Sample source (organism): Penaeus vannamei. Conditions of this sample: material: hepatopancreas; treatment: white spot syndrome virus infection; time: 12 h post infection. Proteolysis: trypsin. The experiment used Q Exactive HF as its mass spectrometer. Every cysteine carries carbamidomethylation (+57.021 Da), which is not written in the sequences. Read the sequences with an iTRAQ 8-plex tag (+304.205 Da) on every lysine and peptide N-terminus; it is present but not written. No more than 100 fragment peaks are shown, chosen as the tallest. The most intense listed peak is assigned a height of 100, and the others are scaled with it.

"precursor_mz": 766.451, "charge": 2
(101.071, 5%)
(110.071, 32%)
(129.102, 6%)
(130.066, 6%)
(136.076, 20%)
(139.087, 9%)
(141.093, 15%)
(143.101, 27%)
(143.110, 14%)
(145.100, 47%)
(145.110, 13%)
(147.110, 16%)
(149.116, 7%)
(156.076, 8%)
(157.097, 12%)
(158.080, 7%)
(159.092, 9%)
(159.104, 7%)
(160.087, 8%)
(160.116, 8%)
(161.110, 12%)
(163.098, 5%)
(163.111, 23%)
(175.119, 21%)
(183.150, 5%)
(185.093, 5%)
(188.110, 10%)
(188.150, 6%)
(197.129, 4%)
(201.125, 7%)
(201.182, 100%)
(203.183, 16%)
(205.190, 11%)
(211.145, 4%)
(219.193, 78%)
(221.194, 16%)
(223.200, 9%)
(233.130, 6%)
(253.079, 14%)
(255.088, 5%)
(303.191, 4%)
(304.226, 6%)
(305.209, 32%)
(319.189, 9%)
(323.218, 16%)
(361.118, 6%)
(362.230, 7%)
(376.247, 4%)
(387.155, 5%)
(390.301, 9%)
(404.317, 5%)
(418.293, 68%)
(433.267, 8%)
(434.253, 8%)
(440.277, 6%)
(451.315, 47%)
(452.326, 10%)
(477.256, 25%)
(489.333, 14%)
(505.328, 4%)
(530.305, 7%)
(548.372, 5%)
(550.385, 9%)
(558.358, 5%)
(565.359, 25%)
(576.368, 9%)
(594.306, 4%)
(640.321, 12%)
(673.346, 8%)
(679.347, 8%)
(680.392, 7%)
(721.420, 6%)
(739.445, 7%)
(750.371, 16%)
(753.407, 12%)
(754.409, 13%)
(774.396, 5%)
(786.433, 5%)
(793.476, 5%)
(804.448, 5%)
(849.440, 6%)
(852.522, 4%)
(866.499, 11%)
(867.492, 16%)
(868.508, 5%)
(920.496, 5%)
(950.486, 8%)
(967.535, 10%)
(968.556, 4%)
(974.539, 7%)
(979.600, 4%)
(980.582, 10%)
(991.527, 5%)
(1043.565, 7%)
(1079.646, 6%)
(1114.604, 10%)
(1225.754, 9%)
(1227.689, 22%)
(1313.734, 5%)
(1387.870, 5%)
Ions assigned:
| m/z | ion |
|---|---|
| 451.315 | y1 |
| 565.359 | y3 |
| 680.392 | y4 |
| 793.476 | y5 |
| 1043.565 | y7 |
| 1114.604 | y8 |
| 418.293 | b1 |
| 489.333 | b2 |
| 576.368 | b3 |
| 852.522 | b5 |
| 967.535 | b6 |
| 558.358 | b3-H2O |
| 721.420 | b4-H2O |
| 390.301 | a1 |
| 548.372 | a3 |
| 136.076 | imm(Y) |
First choice: LASYLDGGK
ID confidence: confident, 99%
Alternatives: n/a
Mods: only the fixed ones
Formula: C55[13C]14H114N16[15N]2O20
Intensity explained: 20%
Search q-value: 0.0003
Source protein: Aldehyde dehydrogenase family 3 member B1 (C7M84_003618, A0A3R7MAU3)
Position in protein: 369-377
Protein's organism: Penaeus vannamei
Order taken from the database: none